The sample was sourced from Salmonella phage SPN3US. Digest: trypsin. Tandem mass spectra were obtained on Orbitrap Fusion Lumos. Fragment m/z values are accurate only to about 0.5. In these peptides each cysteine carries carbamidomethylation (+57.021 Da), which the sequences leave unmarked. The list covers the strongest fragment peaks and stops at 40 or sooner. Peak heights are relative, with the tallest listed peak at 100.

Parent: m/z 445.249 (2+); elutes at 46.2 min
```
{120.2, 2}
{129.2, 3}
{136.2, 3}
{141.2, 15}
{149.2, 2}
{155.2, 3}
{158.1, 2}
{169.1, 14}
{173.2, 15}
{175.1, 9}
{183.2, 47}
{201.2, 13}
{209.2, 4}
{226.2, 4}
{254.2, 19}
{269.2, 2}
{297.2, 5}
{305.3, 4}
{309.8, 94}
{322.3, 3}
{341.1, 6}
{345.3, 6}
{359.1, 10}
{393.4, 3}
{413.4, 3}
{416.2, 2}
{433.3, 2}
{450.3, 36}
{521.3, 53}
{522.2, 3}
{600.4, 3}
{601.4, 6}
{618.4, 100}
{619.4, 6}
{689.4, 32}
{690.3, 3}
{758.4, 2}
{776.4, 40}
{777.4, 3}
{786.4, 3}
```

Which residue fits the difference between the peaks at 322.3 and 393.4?
The difference is 71.1, which corresponds to alanine (A), residue mass 71.0.

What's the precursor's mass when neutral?
888.483 Da; that is (m/z − 1.00728) times 2.

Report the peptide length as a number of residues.
Peptide length = 9 residues.

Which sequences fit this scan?
LSAPAGAFR, 99%

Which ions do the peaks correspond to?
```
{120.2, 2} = immonium F
{129.2, 3} = ?
{136.2, 3} = ?
{141.2, 15} = ?
{149.2, 2} = ?
{155.2, 3} = ?
{158.1, 2} = y1-NH3
{169.1, 14} = ?
{173.2, 15} = a2
{175.1, 9} = y1
{183.2, 47} = b2-H2O
{201.2, 13} = b2
{209.2, 4} = ?
{226.2, 4} = ?
{254.2, 19} = b3-H2O
{269.2, 2} = ?
{297.2, 5} = ?
{305.3, 4} = y2-NH3
{309.8, 94} = y6++
{322.3, 3} = y2
{341.1, 6} = ?
{345.3, 6} = y7++
{359.1, 10} = ?
{393.4, 3} = y3
{413.4, 3} = ?
{416.2, 2} = ?
{433.3, 2} = y4-NH3
{450.3, 36} = y4
{521.3, 53} = y5
{522.2, 3} = y5 M+1
{600.4, 3} = y6-H2O
{601.4, 6} = y6-NH3
{618.4, 100} = y6
{619.4, 6} = y6 M+1
{689.4, 32} = y7
{690.3, 3} = y7 M+1
{758.4, 2} = y8-H2O
{776.4, 40} = y8
{777.4, 3} = y8 M+1
{786.4, 3} = ?
```

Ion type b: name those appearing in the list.
b2.

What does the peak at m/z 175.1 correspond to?
Peak m/z 175.1 -> y1: the last residue (R), charge 1+.

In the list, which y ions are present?
y1, y2, y3, y4, y5, y6, y7 and y8.

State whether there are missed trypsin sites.
No, none.